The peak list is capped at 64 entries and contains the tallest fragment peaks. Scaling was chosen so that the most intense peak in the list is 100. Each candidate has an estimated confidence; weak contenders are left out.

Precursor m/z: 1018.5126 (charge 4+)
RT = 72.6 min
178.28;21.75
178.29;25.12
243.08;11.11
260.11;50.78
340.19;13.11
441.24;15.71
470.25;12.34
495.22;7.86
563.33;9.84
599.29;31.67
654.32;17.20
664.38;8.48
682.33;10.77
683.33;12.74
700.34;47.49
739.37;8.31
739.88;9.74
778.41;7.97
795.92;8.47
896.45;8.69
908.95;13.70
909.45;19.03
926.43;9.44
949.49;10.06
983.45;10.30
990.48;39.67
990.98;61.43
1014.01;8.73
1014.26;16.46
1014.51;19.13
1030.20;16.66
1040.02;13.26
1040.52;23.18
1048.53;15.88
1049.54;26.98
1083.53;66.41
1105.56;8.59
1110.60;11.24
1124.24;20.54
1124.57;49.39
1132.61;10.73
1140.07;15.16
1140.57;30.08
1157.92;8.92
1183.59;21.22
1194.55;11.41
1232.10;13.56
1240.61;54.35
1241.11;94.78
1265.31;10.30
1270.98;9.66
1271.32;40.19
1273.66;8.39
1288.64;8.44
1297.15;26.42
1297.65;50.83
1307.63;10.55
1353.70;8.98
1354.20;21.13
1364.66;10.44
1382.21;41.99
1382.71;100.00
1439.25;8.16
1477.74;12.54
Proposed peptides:
1) VC[Carbamidomethyl]PIETPEGPNIGLINSLSVYAQTNEYGFLETPYRK as its M+1 isotope	85%
2) VC[Carbamidomethyl]PIETPEGPNIGLIN[Deamidated]SLSVYAQTNEYGFLETPYRK	5%
A deamidated peptide is hard to tell from a heavier isotope of the unmodified one.
Modified residues: carbamidomethylation on C2 | Elemental formula: C183H281N45O58S | Calculated mass: 4069.0143 Da | Explained intensity: 84% | Source protein: DNA-directed RNA polymerase subunit beta (rpoB, P0A8V4) | Precursor neutral mass: 4070.021 Da (M+1 peak) | Order not fixed by the main ion series: V1-C2, P3-I4, P7-E8, P10-N11, A22-E26, G28-E31, P33-K36
Marked peaks for the first candidate: b2 (260.11), int. PIE (340.19), int. PIET (441.24), b4 (470.25), int. PEGPN (495.22), y4 (563.33), b5 (599.29), y5 (664.38), b6-H2O (682.33), b6-H2O M+1 (683.33), b6 (700.34), y15++ (908.95), y15++ M+1 (909.45), b8 (926.43), b9 (983.45), y16++ (990.48), y16++ M+1 (990.98), precursor-NH3++++ (1014.01), precursor-NH3++++ M+1 (1014.26), precursor-NH3++++ M+2 (1014.51), y17++ (1040.02), y17++ M+1 (1040.52), y18++ (1083.53), y9 (1110.60), y30+++ (1124.24), y30+++ M+1 (1124.57), y19++ (1140.07), y19++ M+1 (1140.57), y31+++ (1157.92), y20++ (1183.59), b11 (1194.55), y21-NH3++ (1232.10), y21++ (1240.61), y21++ M+1 (1241.11), y34+++ (1270.98), y34+++ M+1 (1271.32), y10 (1273.66), y22-NH3++ (1288.64), y22++ (1297.15), y22++ M+1 (1297.65), b12 (1307.63), y23++ (1353.70), y23++ M+1 (1354.20), b13 (1364.66), y24++ (1382.21), y24++ M+1 (1382.71), b14 (1477.74)

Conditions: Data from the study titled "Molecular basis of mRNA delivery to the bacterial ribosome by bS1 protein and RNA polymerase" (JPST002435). Sampled organism(s): Escherichia coli. The sample: fraction: peptide SEC fraction 5. Peptides were generated by digestion with trypsin. The fragmentation method was HCD, and the measurements were made on Orbitrap Fusion Lumos.